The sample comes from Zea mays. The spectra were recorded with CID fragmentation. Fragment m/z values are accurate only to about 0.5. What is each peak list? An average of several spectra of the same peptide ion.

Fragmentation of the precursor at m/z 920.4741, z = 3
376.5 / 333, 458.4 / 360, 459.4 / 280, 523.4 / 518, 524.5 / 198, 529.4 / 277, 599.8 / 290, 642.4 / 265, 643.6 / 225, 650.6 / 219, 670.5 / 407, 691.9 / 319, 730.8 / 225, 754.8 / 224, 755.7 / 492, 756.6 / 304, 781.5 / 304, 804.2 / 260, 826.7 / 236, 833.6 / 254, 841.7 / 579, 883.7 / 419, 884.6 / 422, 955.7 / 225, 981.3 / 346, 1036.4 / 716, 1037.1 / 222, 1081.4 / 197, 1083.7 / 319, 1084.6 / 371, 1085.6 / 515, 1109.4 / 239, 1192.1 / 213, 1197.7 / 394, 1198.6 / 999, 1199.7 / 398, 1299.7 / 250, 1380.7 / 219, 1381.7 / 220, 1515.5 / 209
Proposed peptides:
- (tmt)-LVAVNDPFITTDYM(ox)TYM(ox)FK(tmt) (prob. 99%)
Theoretical neutral mass: 2758.4004 Da
Fragment annotation:
y1 376.5
y2 523.4
y2+i 524.5
b9^2 599.8
b10^2 650.6
y3 670.5
y9^2 730.8
y10^2 781.5
y4 833.6
b6 841.7
y6 1081.4
b8 1085.6
b9 1198.6
b9+i 1199.7
b10 1299.7